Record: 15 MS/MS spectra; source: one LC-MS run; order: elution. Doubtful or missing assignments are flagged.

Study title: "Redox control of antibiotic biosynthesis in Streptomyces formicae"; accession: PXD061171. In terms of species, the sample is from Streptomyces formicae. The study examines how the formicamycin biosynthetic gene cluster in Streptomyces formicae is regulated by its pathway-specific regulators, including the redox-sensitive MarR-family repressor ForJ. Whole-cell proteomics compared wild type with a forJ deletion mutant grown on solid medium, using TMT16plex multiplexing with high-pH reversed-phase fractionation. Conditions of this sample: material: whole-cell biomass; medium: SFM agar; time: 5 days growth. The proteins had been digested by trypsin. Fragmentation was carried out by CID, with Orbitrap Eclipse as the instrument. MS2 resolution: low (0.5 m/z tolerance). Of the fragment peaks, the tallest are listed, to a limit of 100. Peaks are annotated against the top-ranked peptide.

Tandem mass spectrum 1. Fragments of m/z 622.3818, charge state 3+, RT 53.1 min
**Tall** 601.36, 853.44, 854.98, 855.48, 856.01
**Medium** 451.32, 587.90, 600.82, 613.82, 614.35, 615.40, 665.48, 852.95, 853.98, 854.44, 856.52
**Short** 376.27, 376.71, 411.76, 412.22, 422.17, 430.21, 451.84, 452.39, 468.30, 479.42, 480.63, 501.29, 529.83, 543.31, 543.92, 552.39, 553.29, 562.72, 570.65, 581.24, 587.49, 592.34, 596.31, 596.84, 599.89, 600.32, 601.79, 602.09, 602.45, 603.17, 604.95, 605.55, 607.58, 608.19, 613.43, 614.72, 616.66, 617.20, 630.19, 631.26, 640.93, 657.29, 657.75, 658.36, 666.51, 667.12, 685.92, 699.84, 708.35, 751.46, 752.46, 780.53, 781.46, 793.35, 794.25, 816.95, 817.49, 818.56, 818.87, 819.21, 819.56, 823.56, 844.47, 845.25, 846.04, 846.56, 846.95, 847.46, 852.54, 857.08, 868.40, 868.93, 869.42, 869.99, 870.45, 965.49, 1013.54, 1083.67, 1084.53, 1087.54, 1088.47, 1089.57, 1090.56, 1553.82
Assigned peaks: 451.32 y1+; 552.39 y2+; 665.48 y3+; 780.53 y4+; 965.49 y6+; 468.30 b1+; 543.31 b4++; 600.82 b5++; 657.75 b6++; 616.66 p-H2O+++; 553.29 y2+ 13C; 666.51 y3+ 13C
Leading candidate: (+304.21)-YK(+304.21)GQDITK(+304.21), probability 90%
Chemical formula: C66[13C]21H144N14[15N]6O23
Precursor error: -0.2 ppm
Measured neutral mass: 1864.124 Da
Residues whose order the peaks leave open: G3-Q4

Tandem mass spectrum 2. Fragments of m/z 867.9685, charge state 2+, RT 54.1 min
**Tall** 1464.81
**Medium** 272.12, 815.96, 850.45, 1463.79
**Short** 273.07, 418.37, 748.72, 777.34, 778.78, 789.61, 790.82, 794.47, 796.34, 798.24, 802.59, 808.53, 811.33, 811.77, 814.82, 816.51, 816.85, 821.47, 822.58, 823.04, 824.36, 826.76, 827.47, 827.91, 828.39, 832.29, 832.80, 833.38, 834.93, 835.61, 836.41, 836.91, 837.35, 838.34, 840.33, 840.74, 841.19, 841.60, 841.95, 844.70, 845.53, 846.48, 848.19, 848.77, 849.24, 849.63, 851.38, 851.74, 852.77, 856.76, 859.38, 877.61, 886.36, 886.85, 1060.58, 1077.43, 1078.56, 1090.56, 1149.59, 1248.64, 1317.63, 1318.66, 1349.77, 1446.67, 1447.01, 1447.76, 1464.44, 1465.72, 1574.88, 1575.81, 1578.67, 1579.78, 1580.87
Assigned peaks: 272.12 y2+; 1463.79 b13+; 840.33 y8-H2O+
Leading candidate: (+304.21)-LGGNSSGTVAVTDPR, probability 35%
Measured neutral mass: 1733.922 Da

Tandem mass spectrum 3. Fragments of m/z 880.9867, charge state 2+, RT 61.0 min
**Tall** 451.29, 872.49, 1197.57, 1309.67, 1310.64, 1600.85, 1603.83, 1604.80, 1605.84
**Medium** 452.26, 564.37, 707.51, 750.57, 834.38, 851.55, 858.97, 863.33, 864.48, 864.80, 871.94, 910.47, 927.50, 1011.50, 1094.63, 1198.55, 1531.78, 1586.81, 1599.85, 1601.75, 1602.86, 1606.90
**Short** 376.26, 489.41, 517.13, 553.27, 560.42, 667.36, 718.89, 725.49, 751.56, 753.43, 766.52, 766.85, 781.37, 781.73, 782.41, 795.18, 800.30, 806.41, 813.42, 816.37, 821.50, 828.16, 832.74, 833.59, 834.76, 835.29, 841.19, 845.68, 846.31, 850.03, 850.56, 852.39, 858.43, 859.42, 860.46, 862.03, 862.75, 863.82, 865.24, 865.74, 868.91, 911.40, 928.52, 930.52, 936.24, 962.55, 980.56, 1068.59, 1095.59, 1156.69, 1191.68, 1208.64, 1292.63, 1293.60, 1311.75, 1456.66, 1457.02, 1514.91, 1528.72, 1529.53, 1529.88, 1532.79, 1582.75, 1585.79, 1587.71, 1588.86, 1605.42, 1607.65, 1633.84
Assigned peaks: 451.29 y1+; 564.37 y2+; 750.57 y4+; 851.55 y5+; 980.56 y6+; 1094.63 y7+; 1208.64 y8+; 1309.67 y9+; 553.27 b2+; 667.36 b3+; 781.37 b4+; 910.47 b5+; 1011.50 b6+; 1068.59 b7+; 1197.57 b8+; 1310.64 b9+; 834.38 y5-NH3+; 962.55 y6-H2O+; 1191.68 y8-NH3+; 1293.60 b9-NH3+; 753.43 a4+; 1292.63 b9-H2O+ or y9-NH3+; 871.94 p-H2O++; 751.56 y4+ 13C; 852.39 y5+ 13C; 911.40 b5+ 13C; 1095.59 y7+ 13C; 1198.55 b8+ 13C; 1311.75 b9+ 13C
Leading candidate: (+304.21)-FTNNETGEIK(+304.21), probability 99%
Chemical formula: C65[13C]14H127N15[15N]4O25
Precursor error: -0.7 ppm
Measured neutral mass: 1759.959 Da
Residues whose order the peaks leave open: none

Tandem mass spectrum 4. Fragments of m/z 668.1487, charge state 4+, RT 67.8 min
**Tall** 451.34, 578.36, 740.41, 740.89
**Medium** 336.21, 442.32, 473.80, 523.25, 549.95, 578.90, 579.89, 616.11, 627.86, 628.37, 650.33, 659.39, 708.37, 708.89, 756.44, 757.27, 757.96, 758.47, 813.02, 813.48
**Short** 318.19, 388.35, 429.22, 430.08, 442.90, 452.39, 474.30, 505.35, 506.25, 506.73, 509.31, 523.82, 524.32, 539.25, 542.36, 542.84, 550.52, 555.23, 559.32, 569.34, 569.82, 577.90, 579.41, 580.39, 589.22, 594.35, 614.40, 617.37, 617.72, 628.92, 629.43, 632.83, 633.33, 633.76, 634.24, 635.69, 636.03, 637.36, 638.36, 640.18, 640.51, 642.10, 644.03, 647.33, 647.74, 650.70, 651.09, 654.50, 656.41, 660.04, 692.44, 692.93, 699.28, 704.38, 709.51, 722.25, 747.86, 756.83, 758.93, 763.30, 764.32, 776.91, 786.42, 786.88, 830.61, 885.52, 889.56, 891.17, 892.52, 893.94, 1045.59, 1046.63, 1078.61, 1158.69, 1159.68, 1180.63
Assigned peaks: 451.34 y1+; 442.32 y2++; 549.95 y4++; 578.36 y5++; 627.86 y6++; 692.44 y7++; 756.44 y8++; 813.02 y9++; 891.17 y11++; 617.37 b4+; 704.38 b5+; 889.56 b7+; 1045.59 b9+; 523.25 b9++; 1158.69 b10+; 708.37 b12++; 757.96 b13++; 786.42 b14++; 452.39 y1+ 13C; 1046.63 b9+ 13C; 1159.68 b10+ 13C
Leading candidate: (+304.21)-AAGLSGQGVIQEVGSQK(+304.21)K(+304.21), probability 99%
Chemical formula: C98[13C]21H204N26[15N]6O35
Precursor error: -1.4 ppm
Measured neutral mass: 2668.566 Da
Residues whose order the peaks leave open: A1-L4, G6-Q7, G8-V9, S15-Q16

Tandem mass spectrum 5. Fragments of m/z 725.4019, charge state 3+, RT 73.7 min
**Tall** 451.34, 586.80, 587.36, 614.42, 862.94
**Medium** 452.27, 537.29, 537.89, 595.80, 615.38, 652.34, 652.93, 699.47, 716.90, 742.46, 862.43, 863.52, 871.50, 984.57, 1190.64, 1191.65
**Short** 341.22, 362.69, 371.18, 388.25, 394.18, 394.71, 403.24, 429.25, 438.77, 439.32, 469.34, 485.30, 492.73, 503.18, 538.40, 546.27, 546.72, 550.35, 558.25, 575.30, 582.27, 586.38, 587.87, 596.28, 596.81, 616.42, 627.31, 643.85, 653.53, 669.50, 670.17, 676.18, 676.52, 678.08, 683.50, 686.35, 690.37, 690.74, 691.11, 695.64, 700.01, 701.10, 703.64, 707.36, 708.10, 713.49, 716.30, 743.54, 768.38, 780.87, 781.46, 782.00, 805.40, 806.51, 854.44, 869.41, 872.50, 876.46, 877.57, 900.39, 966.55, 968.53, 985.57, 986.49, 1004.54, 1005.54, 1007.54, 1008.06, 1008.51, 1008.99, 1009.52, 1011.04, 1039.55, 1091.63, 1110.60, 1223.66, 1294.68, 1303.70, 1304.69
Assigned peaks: 451.34 y1+; 614.42 y2+; 742.46 y3+; 871.50 y4+; 984.57 y5+; 575.30 b3+; 805.40 b5+; 876.46 b6+; 438.77 b6++; 1004.54 b7+; 1091.63 b8+; 546.27 b8++; 1190.64 b9+; 595.80 b9++; 1303.70 b10+; 652.34 b10++; 716.90 b11++; 862.94 b13++; 966.55 y5-H2O+; 429.25 b2-H2O+; 537.29 b8-H2O++; 586.80 b9-H2O++; 708.10 b11-H2O++; 452.27 y1+ 13C; 615.38 y2+ 13C; 743.54 y3+ 13C; 872.50 y4+ 13C; 985.57 y5+ 13C
Leading candidate: (+304.21)-AAQTEAQSVLEQYK(+304.21), probability 99%
Chemical formula: C83[13C]14H158N20[15N]4O31
Precursor error: -1.7 ppm
Measured neutral mass: 2173.184 Da
Residues whose order the peaks leave open: A1-Q3, T4-E5

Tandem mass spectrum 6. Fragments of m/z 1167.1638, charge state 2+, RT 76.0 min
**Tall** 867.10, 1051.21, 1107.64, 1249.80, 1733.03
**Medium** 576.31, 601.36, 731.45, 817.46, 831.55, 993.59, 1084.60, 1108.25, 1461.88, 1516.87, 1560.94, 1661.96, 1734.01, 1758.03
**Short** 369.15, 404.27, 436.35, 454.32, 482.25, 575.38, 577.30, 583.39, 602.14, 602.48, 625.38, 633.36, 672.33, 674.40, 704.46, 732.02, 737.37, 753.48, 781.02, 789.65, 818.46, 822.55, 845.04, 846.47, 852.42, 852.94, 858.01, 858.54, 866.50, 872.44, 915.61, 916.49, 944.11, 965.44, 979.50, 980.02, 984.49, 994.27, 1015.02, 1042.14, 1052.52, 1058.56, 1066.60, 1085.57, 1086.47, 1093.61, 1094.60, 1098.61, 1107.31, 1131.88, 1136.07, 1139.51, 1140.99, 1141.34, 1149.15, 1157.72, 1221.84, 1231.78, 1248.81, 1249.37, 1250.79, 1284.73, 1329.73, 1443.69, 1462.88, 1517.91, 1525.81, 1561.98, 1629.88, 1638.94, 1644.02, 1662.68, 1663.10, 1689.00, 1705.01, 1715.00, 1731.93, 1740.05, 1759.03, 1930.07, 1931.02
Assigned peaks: 601.36 y6+; 672.33 y7+; 872.44 y9+; 1084.60 y11+; 1516.87 y12+; 1629.88 y13+; 1758.03 y15+; 1930.07 y17+; 404.27 b1+; 576.31 b3+; 633.36 b4+; 704.46 b5+; 817.46 b6+; 1249.80 b7+; 1461.88 b9+; 731.45 b9++; 1560.94 b10+; 1661.96 b11+; 831.55 b11++; 1733.03 b12+; 867.10 b12++; 993.59 b15++; 1051.21 b16++; 1107.64 b17++; 1066.60 y11-H2O+; 1231.78 b7-H2O+; 1329.73 b8-NH3+; 1644.02 b11-H2O+; 1715.00 b12-H2O+; 858.01 b12-H2O++; 1221.84 a7+; 1705.01 a12+; 577.30 b3+ 13C; 818.46 b6+ 13C; 1085.57 y11+ 13C; 1250.79 b7+ 13C; 1462.88 b9+ 13C; 1517.91 y12+ 13C; 1561.98 b10+ 13C; 1734.01 b12+ 13C; 1759.03 y15+ 13C; 1931.02 y17+ 13C
Leading candidate: (+304.21)-VGDGAIK(+304.21)PDVTAPGVDIT, probability 99%
Chemical formula: C91[13C]14H175N21[15N]4O33
Precursor error: -0.2 ppm
Measured neutral mass: 2332.313 Da
Residues whose order the peaks leave open: G2-D3, P8-D9, P13-V15

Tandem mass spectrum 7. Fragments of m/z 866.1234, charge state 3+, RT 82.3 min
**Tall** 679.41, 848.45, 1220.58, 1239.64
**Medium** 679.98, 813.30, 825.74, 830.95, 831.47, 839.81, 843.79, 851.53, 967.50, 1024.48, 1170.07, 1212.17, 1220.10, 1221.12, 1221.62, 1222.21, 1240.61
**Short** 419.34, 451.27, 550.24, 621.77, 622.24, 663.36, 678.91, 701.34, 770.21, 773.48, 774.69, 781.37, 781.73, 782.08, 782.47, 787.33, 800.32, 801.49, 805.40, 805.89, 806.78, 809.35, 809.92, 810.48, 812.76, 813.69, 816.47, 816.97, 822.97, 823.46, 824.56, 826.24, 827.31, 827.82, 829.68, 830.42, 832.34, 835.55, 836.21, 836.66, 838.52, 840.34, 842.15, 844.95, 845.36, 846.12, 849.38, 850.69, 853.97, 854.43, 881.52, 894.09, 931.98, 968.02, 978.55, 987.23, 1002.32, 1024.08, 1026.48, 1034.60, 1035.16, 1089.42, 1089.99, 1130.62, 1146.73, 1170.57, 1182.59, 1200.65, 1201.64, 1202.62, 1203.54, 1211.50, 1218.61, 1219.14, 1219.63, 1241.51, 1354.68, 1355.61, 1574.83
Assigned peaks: 663.36 y5+; 881.52 y7+; 978.55 y8+; 1182.59 y10+; 1239.64 y11+; 1354.68 y12+; 894.09 y13++; 1024.48 y15++; 1089.99 y16++; 419.34 b1+; 550.24 b2+; 679.41 b6++; 781.73 b8++; 809.92 b9++; 931.98 b11++; 967.50 b12++; 1211.50 b16++; 1240.61 y11+ 13C; 1355.61 y12+ 13C
Leading candidate: (+304.21)-NMPYK(+304.21)N(+0.98)GFGPFAPEVYR, probability 99%
Chemical formula: C109[13C]14H180N24[15N]4O31S
Precursor error: +1.6 ppm
Measured neutral mass: 2595.348 Da
Residues whose order the peaks leave open: P3-Y4, P13-Y16

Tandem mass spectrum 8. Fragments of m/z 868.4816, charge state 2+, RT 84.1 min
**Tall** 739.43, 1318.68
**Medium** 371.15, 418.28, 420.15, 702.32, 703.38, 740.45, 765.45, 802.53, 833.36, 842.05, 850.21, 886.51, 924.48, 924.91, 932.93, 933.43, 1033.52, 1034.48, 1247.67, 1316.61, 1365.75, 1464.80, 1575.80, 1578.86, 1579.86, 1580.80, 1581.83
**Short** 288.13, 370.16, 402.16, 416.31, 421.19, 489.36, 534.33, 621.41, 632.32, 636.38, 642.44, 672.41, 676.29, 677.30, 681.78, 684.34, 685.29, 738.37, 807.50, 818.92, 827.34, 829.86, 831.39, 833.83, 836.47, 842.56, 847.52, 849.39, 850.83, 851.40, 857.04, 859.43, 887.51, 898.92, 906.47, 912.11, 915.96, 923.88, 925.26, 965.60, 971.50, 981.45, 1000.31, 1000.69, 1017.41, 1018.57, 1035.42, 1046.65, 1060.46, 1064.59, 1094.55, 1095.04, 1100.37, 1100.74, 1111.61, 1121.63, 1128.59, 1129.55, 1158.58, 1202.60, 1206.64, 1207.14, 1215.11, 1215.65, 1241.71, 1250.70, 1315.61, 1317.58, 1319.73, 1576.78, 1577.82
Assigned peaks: 371.15 y3+; 672.41 y6+; 971.50 y9+; 1247.67 y11+; 1318.68 y12+; 418.28 b1+; 489.36 b2+; 636.38 b3+; 765.45 b4+; 965.60 b6+; 1064.59 b7+; 1121.63 b8+; 1250.70 b9+; 1365.75 b10+; 1464.80 b11+; 847.52 b5-NH3+; 1046.65 b7-H2O+; 836.47 a5+; 1319.73 y12+ 13C
Leading candidate: (+304.21)-LAFEVTVGEDVPR, probability 99%
Chemical formula: C72[13C]7H127N17[15N]2O24
Precursor error: +0.6 ppm
Measured neutral mass: 1734.949 Da
Residues whose order the peaks leave open: V5-T6, P12-R13

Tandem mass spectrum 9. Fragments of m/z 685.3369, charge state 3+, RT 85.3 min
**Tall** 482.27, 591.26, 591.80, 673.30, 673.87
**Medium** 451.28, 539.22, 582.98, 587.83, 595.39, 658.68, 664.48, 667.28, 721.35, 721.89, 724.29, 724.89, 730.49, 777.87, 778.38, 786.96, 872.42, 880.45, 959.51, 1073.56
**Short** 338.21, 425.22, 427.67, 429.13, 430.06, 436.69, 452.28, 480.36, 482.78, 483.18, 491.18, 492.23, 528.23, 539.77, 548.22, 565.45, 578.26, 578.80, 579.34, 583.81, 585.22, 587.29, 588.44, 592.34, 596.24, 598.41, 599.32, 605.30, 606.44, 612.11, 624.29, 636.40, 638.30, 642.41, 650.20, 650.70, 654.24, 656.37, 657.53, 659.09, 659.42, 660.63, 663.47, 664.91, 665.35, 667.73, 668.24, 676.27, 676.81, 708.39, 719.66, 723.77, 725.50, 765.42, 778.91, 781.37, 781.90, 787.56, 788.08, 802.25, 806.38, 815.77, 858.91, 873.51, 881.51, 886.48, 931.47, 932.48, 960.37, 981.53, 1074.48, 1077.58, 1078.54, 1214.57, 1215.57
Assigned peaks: 338.21 y2+; 425.22 y3+; 482.27 y4+; 595.39 y5+; 708.39 y6+; 765.42 y7+; 880.45 y8+; 981.53 y9+; 548.22 y10++; 591.80 y11++; 599.32 b2+; 872.42 b4+; 959.51 b5+; 1073.56 b6+; 587.83 b7++; 673.87 b9++; 730.49 b10++; 786.96 b11++; 858.91 b13++; 1077.58 y10-H2O+; 582.98 y11-H2O++; 578.80 b7-H2O++; 636.40 b8-H2O++; 664.91 b9-H2O++; 721.35 b10-H2O++; 777.87 b11-H2O++; 931.47 a5+ or b14-H2O++; 596.24 y5+ 13C; 873.51 b4+ 13C; 881.51 y8+ 13C; 960.37 b5+ 13C; 1074.48 b6+ 13C
Leading candidate: (+304.21)-YMSWSNTN(+0.98)GLLGSYR, probability 98%
Chemical formula: C85[13C]7H137N21[15N]2O28S
Precursor error: -0.5 ppm
Measured neutral mass: 2052.989 Da
Residues whose order the peaks leave open: Y1-M2, S3-W4, Y14-R15

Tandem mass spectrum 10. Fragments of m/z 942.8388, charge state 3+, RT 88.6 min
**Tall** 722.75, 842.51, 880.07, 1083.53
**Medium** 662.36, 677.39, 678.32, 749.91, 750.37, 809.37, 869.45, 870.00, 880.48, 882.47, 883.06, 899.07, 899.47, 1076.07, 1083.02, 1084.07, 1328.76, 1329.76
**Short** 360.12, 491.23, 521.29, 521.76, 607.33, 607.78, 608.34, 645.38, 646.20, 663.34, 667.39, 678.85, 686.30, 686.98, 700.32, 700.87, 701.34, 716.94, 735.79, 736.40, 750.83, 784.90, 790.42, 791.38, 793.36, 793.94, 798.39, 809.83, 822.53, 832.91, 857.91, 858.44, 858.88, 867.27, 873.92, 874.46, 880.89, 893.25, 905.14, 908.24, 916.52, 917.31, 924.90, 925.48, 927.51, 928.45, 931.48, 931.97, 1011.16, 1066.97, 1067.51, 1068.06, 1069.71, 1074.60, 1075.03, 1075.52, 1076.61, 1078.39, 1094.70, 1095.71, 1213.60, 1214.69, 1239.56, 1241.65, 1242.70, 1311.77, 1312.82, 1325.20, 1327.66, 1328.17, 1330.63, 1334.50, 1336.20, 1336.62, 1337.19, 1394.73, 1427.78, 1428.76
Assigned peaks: 662.36 y6+; 1094.70 y7+; 1241.65 y8+; 1328.76 y9+; 1427.78 y10+; 1076.07 y16++; 677.39 b4+; 790.42 b5+; 927.51 b6+; 1213.60 b9+; 607.33 b9++; 700.32 b10++; 749.91 b11++; 793.36 b12++; 1083.53 b14++; 722.75 b14+++; 809.37 b16+++; 842.51 b17+++; 880.07 b18+++; 899.07 b19+++; 663.34 y6+ 13C; 678.32 b4+ 13C; 791.38 b5+ 13C; 1095.71 y7+ 13C; 1214.69 b9+ 13C; 1242.70 y8+ 13C; 1329.76 y9+ 13C; 1428.76 y10+ 13C
Leading candidate: (+304.21)-TVGDIHNGDWVSFK(+304.21)PYVLGN, probability 99%
Chemical formula: C118[13C]14H198N28[15N]4O36
Precursor error: -1.8 ppm
Measured neutral mass: 2825.495 Da
Residues whose order the peaks leave open: T1-D4, N7-D9, P15-Y16

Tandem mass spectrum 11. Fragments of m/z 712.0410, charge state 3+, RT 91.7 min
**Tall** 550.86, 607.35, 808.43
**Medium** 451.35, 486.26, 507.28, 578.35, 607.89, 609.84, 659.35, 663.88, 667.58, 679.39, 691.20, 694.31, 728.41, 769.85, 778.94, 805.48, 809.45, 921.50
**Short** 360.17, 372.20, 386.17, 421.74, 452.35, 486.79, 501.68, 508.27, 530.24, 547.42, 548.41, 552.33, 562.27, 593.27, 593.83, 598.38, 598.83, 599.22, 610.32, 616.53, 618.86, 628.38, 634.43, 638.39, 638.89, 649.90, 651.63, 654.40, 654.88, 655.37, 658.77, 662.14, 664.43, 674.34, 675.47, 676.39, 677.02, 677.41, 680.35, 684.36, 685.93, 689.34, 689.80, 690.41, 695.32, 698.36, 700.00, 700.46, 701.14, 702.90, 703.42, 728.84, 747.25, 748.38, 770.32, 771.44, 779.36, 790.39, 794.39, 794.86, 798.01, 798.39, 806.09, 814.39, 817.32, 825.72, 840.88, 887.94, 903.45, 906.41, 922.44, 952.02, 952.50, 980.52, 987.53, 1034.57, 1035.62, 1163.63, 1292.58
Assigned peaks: 360.17 y3+; 507.28 y4+; 578.35 y5+; 679.39 y6+; 808.43 y7+; 921.50 y8+; 1034.57 y9+; 1163.63 y10+; 1292.58 y11+; 794.39 y14++; 547.42 b2+; 634.43 b3+; 386.17 b4++; 421.74 b5++; 486.26 b6++; 550.86 b7++; 607.35 b8++; 663.88 b9++; 728.41 b10++; 778.94 b11++; 952.02 b14++; 980.52 b15++; 790.39 y7-H2O+; 805.48 b12-H2O++; 508.27 y4+ 13C; 548.41 b2+ 13C; 680.35 y6+ 13C; 809.45 y7+ 13C; 922.44 y8+ 13C; 1035.62 y9+ 13C
Leading candidate: (+304.21)-LESHAEELIETAFQGR, probability 99%
Chemical formula: C87[13C]7H149N23[15N]2O31
Precursor error: -0.7 ppm
Measured neutral mass: 2133.101 Da
Residues whose order the peaks leave open: L1-E2

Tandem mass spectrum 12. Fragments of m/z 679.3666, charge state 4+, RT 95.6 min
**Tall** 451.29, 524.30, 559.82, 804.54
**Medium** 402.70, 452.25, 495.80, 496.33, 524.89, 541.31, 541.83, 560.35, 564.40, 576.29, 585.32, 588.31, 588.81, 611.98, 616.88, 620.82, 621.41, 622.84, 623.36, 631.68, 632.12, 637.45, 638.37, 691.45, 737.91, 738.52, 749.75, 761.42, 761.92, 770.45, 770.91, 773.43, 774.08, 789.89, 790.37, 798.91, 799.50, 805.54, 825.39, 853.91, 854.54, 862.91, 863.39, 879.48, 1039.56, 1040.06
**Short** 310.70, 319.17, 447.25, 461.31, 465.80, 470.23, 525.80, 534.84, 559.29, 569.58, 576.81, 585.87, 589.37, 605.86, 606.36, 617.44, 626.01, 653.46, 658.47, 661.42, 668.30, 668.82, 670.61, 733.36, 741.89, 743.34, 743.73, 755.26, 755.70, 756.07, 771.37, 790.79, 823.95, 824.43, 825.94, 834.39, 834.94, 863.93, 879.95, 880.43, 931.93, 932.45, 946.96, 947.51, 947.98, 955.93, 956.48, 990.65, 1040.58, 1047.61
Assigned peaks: 451.29 y1+; 637.45 y2+; 738.52 y3+; 534.84 y7++; 741.89 y11++; 770.45 y12++; 798.91 y13++; 862.91 y15++; 955.93 y16++; 447.25 b2+; 691.45 b4+; 804.54 b5+; 990.65 b6+; 1047.61 b7+; 616.88 b10++; 737.91 b12++; 773.43 b13++; 823.95 b14++; 931.93 b16++; 1039.56 b19++; 834.39 y14++ or y5-H2O+; 452.25 y1+ 13C; 638.37 y2+ 13C; 805.54 b5+ 13C
Leading candidate: (+304.21)-AAPFIWGAGGELATESGGTWK(+304.21), probability 99%
Chemical formula: C113[13C]14H190N26[15N]4O35
Precursor error: +0.4 ppm
Measured neutral mass: 2713.437 Da
Residues whose order the peaks leave open: A1-A2, P3-F4, E11-L12, E15-S16

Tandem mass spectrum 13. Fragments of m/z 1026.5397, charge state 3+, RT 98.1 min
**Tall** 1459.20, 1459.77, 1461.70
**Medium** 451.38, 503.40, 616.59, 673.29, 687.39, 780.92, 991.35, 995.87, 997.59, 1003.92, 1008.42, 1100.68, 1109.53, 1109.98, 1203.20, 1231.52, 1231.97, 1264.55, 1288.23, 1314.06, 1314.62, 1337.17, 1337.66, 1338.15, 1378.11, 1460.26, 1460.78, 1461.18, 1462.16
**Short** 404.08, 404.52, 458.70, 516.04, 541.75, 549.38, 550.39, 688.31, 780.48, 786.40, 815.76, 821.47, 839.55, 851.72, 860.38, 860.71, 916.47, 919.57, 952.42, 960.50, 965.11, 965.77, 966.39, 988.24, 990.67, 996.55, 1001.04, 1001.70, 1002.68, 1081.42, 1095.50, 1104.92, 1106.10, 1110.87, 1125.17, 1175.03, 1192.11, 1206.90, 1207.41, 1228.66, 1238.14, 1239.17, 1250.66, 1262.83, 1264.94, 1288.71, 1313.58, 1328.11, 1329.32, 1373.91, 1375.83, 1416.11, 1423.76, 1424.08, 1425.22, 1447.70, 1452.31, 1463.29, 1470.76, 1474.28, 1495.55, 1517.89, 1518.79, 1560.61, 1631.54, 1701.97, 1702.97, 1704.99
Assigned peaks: none made
Leading candidate: unassigned
Measured neutral mass: 3076.597 Da

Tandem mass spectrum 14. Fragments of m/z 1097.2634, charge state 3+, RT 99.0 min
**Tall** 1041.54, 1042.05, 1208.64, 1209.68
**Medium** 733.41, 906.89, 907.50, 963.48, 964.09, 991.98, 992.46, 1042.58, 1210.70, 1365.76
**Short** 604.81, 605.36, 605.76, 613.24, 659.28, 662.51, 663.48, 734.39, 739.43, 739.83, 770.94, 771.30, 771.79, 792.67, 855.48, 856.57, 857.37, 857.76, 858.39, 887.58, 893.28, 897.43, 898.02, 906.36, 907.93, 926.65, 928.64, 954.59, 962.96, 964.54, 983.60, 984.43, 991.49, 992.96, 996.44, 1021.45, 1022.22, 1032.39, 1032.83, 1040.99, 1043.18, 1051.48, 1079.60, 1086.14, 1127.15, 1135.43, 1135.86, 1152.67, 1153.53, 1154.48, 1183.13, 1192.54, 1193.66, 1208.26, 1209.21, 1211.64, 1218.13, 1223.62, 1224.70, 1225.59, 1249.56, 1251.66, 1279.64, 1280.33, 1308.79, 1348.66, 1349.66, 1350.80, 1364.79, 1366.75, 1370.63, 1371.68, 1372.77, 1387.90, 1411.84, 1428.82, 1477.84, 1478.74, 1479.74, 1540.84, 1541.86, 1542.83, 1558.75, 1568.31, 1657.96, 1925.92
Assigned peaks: 659.28 y5+; 855.48 y7+; 926.65 y8+; 983.60 y9+; 1209.68 y11+; 605.36 y11++; 1308.79 y12+; 1365.76 y13+; 1478.74 y14+; 662.51 b3+; 733.41 b4+; 887.58 b6+; 1152.67 b9+; 1223.62 b10+; 1540.84 b13+; 906.89 b16++; 963.48 b17++; 991.98 b18++; 1041.54 b19++; 1218.13 b23++; 1348.66 y13-NH3+; 734.39 b4+ 13C; 1210.70 y11+ 13C; 1366.75 y13+ 13C
Leading candidate: (+304.21)-EVEAPGPPAAFGIDGVIGVPQ(+0.98)GAPVELEIR, probability 55%
Measured neutral mass: 3288.768 Da

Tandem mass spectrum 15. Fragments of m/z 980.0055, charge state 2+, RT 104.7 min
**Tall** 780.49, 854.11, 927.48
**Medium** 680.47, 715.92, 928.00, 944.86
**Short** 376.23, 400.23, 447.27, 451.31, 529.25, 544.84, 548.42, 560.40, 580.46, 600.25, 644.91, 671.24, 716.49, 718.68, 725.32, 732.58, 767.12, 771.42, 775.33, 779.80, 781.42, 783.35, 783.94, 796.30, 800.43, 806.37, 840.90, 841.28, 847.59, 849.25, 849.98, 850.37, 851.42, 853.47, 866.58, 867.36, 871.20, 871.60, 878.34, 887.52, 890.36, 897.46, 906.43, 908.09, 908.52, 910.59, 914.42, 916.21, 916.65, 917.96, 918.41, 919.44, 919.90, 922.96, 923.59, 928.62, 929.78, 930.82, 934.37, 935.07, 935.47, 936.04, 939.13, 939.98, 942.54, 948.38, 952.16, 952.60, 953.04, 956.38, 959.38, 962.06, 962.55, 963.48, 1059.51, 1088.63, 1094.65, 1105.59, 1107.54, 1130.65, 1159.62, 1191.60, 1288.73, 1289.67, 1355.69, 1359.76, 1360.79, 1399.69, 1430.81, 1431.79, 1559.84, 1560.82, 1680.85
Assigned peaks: 400.23 y3+; 529.25 y4+; 600.25 y5+; 800.43 y7+; 1399.69 y13+; 560.40 b3+; 732.58 b5+; 847.59 b6+; 1088.63 b8+; 1159.62 b9+; 1288.73 b10+; 1359.76 b11+; 1430.81 b12+; 1559.84 b13+; 853.47 y8-H2O+; 1289.67 b10+ 13C; 1360.79 b11+ 13C; 1431.79 b12+ 13C; 1560.82 b13+ 13C
Leading candidate: (+304.21)-AALTADQIAEAAEFFS, probability 90%
Chemical formula: C82[13C]7H136N18[15N]2O29
Precursor error: +0.3 ppm
Measured neutral mass: 1957.996 Da
Residues whose order the peaks leave open: A1-L3, T4-A5, Q7-I8, F14-S16